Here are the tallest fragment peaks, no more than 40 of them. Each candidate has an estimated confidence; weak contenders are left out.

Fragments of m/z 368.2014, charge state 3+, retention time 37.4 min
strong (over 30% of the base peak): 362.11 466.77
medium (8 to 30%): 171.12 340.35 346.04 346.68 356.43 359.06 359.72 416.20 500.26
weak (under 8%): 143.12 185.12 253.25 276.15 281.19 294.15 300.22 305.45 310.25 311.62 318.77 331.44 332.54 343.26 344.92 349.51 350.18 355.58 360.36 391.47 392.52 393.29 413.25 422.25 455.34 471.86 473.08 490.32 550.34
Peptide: GLTSHDVVFK [95%]
Elemental formula: C50H79N13O15 | Calculated mass: 1101.5819 Da | Precursor error: +0.5 ppm | Explained intensity: 59% | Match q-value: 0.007 | From protein: tRNA pseudouridine synthase B (truB, A6QGH0) | Position in protein: 13-22 | Residues the ladder does not order: G1-L2, H5-V7, F9-K10
Annotation:
ion	m/z
a2	143.12
b2	171.12
y2	294.15
b7-H2O++	346.68
b4	359.06
precursor-H2O+++	362.11
y3	393.29
y7++	416.20
y8++	466.77

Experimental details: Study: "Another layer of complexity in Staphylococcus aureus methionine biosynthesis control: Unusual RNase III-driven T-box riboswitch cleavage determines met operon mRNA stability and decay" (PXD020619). The sample comes from Staphylococcus aureus subsp. aureus str. Newman. The sample: strain: Newman; material: cells; medium: chemically defined medium without methionine; treatment: methionine addition after methionine deprivation; dose: 10 mM methionine; time: 240 min after methionine addition; method: Orbitrap Elite, label-free. Protein cleavage by trypsin. Tandem mass spectra were obtained by CID. Fragments were measured at unit resolution, so match them within 0.5 m/z.